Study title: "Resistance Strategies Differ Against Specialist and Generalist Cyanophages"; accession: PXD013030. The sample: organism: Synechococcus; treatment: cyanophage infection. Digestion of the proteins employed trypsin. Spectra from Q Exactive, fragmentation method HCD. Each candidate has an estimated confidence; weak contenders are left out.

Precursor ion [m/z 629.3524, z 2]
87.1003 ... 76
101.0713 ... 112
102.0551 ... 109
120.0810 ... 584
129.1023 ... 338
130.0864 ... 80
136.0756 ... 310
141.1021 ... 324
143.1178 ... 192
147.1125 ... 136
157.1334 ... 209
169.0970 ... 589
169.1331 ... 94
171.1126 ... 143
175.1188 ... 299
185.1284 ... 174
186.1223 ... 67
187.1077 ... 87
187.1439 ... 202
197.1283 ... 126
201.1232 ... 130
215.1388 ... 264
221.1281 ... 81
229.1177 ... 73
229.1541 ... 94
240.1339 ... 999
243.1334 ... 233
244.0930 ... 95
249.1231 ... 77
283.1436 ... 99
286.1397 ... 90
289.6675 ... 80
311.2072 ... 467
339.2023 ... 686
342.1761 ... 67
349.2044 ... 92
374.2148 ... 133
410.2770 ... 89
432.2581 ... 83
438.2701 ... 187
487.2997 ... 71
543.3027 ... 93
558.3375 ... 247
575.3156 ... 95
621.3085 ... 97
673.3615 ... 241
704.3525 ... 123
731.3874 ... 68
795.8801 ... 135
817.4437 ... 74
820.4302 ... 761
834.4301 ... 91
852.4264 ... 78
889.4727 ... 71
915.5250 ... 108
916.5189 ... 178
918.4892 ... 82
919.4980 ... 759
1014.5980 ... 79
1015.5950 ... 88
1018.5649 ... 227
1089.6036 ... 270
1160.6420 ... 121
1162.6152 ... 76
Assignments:
y_1+	175.1188
y_4+	374.2148
y_5+	487.2997
y_6+	558.3375
y_7+	673.3615
y_8+	820.4302
y_9+	919.4980
y_10+	1018.5649
y_11+	1089.6036
y_12+	1160.6420
b_2+	169.0970
b_3+	240.1339
b_4+	339.2023
b_5+	438.2701
a_2+	141.1021
a_4+	311.2072
a_5+	410.2770
internal-AV-CO	143.1178
internal-AI-CO	157.1334
internal-AV	171.1126
internal-AI	185.1284
imm F	120.0810
Ranking:
1. PAAVVFDAIGAAR (confident, 99%)
Mods: none; Molecular formula: C57H92N16O16; Precursor error: +2.0 ppm; Intensity explained: 62%; Cleavages seen: 10 of 12; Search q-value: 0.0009; Neutral mass: 1256.690 Da; Peptide ends: one end was not made by the enzyme